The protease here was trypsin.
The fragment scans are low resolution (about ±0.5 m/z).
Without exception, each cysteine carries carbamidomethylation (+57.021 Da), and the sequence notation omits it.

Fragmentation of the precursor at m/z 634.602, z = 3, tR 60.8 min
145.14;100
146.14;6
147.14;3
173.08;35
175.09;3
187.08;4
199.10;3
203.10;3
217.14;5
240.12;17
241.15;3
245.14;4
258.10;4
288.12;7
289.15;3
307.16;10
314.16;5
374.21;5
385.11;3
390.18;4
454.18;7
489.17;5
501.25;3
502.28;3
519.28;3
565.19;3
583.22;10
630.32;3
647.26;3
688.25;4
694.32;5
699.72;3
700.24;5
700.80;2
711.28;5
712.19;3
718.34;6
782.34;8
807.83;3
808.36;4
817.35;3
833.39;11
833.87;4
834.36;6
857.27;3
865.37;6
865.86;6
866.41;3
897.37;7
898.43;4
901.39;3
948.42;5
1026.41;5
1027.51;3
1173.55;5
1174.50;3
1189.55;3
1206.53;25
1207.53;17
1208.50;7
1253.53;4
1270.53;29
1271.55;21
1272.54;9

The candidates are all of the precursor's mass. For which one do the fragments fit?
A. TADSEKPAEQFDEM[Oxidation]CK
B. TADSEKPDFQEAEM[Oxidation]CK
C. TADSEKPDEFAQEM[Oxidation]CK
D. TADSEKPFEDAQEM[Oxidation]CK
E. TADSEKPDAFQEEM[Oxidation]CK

The answer is D. Tally of matched b and y ions: 11 for A, 11 for B, 13 for C, 15 for D and 12 for E.

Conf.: near certain, 99%
Peak identities: 145.14 a2, 173.08 b2, 288.12 b3, 307.16 y2, 454.18 y3, 565.19 y4-18, 583.22 y4, 699.72 y11^2, 711.28 y5, 712.19 y5 isotope, 782.34 y6, 807.83 y13^2, 865.37 y14^2, 897.37 y7, 898.43 y7 isotope, 1026.41 y8, 1027.51 y8 isotope, 1253.53 y10-17, 1270.53 y10, 1271.55 y10 isotope